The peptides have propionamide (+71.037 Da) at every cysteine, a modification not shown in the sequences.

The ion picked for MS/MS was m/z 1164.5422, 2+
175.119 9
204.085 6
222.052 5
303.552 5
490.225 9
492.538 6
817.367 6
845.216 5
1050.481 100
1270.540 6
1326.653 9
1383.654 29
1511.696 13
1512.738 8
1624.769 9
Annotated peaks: 175.119 y1, 490.225 y4, 817.367 b8, 1050.481 y9, 1383.654 y12, 1511.696 y13
Call: ADSSSQQLQGYIPSNYVAEDR, probability 90%
Elemental formula: C98H150N28O38; Explained intensity: 74%; Cleavages seen: 5 of 20; From protein: Tyrosine-protein kinase (FRK, E1BPI3); Residues: 99-119; Order not fixed by the main ion series: A1-L8, G10-I12, P13-V17, A18-D20

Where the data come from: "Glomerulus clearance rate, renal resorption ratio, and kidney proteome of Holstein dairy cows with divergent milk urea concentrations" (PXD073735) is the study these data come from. The biological material was derived from Bos taurus. Sample conditions: strain: German Holstein; material: kidney cortex and medulla; medium: total mixed ration, 15% crude protein. Cleavage enzyme: trypsin. Data acquired on Q Exactive HF.